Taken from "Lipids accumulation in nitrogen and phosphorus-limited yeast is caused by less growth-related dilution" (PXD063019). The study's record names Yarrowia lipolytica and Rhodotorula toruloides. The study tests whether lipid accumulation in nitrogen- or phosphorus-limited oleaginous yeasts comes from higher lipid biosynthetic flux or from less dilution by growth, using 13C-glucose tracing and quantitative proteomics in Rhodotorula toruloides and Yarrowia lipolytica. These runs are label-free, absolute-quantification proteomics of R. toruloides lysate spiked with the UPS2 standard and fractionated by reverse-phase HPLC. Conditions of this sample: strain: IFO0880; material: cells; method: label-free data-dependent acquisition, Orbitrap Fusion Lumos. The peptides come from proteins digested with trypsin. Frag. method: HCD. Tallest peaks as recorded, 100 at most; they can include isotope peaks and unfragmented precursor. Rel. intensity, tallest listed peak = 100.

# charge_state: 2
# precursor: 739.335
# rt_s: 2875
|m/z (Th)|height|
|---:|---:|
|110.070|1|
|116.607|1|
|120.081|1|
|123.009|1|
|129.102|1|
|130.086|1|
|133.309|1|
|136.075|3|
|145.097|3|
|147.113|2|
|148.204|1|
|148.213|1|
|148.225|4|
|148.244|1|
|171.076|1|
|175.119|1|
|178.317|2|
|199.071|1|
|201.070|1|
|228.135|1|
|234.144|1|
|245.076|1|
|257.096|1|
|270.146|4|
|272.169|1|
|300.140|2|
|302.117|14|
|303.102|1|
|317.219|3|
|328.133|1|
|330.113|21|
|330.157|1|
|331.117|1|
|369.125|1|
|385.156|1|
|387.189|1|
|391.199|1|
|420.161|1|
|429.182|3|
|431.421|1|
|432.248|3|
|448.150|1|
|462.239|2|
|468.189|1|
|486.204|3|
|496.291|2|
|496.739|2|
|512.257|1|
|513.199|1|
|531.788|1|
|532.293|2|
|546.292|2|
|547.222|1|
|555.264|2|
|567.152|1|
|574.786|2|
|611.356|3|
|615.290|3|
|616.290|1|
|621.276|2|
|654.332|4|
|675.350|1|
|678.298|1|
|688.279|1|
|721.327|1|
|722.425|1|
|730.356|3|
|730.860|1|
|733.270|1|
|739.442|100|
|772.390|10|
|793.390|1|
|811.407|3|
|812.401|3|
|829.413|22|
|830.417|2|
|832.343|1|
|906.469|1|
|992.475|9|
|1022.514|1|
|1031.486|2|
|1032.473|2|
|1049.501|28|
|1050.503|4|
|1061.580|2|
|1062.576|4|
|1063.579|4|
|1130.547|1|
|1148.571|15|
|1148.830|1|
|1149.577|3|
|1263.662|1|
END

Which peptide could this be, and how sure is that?
TC[Nethylmaleimide]VGYGPENDGLK
Confidence: firm
Also possible: nothing close

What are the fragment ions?
| m/z | ion |
|---|---|
| 129.102 | y1-H2O |
| 130.086 | y1-NH3 |
| 136.075 | immonium Y |
| 147.113 | y1 |
| 300.140 | internal-C[Nethylmaleimide]V-CO |
| 302.117 | a2 |
| 317.219 | y3 |
| 328.133 | internal-C[Nethylmaleimide]V |
| 330.113 | b2 |
| 331.117 | b2 isotope |
| 385.156 | internal-C[Nethylmaleimide]VG |
| 429.182 | b3 |
| 432.248 | y4 |
| 468.189 | b4-H2O |
| 486.204 | b4 |
| 496.739 | y9²⁺ |
| 513.199 | internal-PENDG |
| 546.292 | y5 |
| 574.786 | y11²⁺ |
| 688.279 | b6-H2O |
| 772.390 | y7 |
| 811.407 | y8-H2O |
| 829.413 | y8 |
| 830.417 | y8 isotope |
| 992.475 | y9 |
| 1031.486 | y10-H2O |
| 1032.473 | y10-NH3 |
| 1049.501 | y10 |
| 1050.503 | y10 isotope |
| 1130.547 | y11-H2O |
| 1148.571 | y11 |
| 1149.577 | y11 isotope |

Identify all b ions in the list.
b2, b3 and b4.

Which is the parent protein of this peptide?
malate dehydrogenase (FGENESH: predicted gene_15.109, A0A0K3CQJ5, Rhodotorula toruloides), residues 2160 to 2172; the same sequence is also encoded elsewhere (other genes: 3).